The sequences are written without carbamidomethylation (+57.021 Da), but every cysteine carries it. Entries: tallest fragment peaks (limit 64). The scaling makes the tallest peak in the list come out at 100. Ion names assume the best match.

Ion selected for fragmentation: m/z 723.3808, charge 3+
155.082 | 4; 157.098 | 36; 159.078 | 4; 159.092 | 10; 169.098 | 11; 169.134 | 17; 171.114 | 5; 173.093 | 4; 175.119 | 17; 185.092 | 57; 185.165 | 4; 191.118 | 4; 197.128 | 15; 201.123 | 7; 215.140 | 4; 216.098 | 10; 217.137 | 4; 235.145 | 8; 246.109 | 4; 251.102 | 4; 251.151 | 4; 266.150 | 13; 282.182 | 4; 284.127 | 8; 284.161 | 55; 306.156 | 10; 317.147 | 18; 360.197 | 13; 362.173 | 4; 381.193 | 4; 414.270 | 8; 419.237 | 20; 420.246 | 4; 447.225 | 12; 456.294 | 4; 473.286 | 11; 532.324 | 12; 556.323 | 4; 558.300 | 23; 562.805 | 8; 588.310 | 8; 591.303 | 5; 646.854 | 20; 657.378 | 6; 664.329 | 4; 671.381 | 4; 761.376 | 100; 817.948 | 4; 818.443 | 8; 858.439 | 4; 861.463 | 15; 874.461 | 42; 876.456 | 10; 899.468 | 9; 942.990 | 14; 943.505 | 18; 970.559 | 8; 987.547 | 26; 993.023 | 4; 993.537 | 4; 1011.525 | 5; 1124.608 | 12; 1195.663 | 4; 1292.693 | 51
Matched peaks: [(761.376, "y6+"), (185.092, "b2+"), (284.161, "b3+"), (1292.693, "y11+"), (874.461, "y7+"), (157.098, "a2+"), (987.547, "y8+"), (646.854, "y11++"), (317.147, "int(SSAA)"), (175.119, "y1+"), (169.134, "int(PV-CO)"), (197.128, "int(PV)"), (861.463, "y16++"), (942.990, "y17++"), (266.150, "b3-H2O+"), (532.324, "int(PAHIL)"), (447.225, "b4+"), (1124.608, "y9+"), (169.098, "int(PA)"), (306.156, "int(PAH)"), (876.456, "b9+"), (562.805, "y9++"), (818.443, "y15++ iso1"), (591.303, "b12++"), (381.193, "y6++"), (817.948, "y15++"), (282.182, "int(ALP)"), (664.329, "y5+"), (251.151, "int(HI)"), (251.102, "int(YS)"), (159.078, "int(SA)"), (246.109, "int(SSA)"), (858.439, "b9-H2O+")]
Ranking:
* SPVYSSAALPAHILPPMFNR	secure
PTMs: none
Molecular formula: C100H154N26O26S
Monoisotopic mass: 2167.1248 Da
Precursor error: -2.0 ppm
Bonds covered: 11 of 19
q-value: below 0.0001
Protein: PKHD-type hydroxylase Pden_4677 (Pden_4677, A1BB44)
Residues: 67-86
Organism: Paracoccus denitrificans
Neutral mass: 2167.121 Da

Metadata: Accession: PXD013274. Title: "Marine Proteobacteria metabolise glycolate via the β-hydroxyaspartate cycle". The origin of the sample is Paracoccus denitrificans PD1222. The study asks how marine Proteobacteria assimilate glyoxylate derived from glycolate, and proposes the β-hydroxyaspartate cycle. The proteome of Paracoccus denitrificans grown on glycolate was compared with growth on succinate, with four replicate cultures per carbon source. The sample: strain: PD1222; material: cells; time: mid-exponential phase; extract: SDS lysate, tryptic peptides (SP3). Peptides were produced with trypsin as the protease. MS used: Q Exactive.